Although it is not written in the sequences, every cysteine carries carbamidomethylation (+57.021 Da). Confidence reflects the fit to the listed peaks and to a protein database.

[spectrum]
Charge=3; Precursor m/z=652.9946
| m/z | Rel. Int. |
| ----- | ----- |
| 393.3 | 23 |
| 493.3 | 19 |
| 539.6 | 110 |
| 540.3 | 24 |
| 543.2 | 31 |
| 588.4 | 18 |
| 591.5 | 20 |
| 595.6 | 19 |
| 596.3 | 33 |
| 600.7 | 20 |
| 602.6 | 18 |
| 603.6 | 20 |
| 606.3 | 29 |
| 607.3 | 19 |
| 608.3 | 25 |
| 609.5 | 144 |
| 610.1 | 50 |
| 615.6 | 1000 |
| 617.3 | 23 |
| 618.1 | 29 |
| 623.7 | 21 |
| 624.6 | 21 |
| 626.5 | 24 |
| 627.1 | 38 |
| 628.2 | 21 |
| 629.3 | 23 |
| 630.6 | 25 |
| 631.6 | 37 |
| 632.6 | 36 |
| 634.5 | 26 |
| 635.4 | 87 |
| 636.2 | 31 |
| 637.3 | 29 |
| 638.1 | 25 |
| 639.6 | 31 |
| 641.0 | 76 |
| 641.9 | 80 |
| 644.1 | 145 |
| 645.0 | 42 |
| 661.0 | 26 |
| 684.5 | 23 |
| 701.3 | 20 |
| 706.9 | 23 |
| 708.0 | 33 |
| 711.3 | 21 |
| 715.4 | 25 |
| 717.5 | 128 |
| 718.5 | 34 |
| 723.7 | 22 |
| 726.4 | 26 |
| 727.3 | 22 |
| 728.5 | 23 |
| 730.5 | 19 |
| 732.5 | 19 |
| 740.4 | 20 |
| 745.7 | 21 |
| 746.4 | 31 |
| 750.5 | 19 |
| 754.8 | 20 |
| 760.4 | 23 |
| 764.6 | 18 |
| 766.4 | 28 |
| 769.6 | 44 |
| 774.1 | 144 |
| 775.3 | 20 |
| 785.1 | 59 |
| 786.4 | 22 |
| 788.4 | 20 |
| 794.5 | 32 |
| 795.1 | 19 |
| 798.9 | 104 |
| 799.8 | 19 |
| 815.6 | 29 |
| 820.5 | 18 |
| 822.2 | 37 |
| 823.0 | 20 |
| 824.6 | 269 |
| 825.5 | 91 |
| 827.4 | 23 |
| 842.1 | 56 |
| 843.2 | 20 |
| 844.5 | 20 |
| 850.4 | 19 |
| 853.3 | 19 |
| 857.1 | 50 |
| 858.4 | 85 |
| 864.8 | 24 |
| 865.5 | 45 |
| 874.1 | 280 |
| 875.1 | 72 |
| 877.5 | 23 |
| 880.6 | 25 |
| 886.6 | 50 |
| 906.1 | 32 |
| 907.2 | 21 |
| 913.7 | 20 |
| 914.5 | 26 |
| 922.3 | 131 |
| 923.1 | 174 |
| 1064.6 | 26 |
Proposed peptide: IPVTLLENYENQSGDHK (prob. 99%)
PTMs: none; Precursor mass error: +1.6 ppm; Explained intensity: 45%; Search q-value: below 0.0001; Protein: Heat shock 70 kDa protein 12B (CGI_10011656, K1Q0R8); Position in protein: 282-298; Species: Magallana gigas; Stretches of unproven order: L6-N8, Y9-N11, S13-K17
Marked peaks:
mz,ion
539.6,y(9)^2
543.2,y(5)
609.5,a(6) or y(16)-18^3
615.6,y(16)^3
644.1,b(11)^2
717.5,y(12)^2
774.1,y(13)^2
824.6,y(14)^2
874.1,y(15)^2
880.6,b(8)
922.3,y(16)^2

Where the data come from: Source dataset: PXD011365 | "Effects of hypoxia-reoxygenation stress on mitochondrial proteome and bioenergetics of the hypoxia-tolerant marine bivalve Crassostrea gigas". The material is from Magallana gigas. The sample: material: gill mitochondria; extract: phosphoprotein-enriched mitochondrial proteins. The protein sample was treated with trypsin for digestion. Fragment m/z values are accurate only to about 0.5.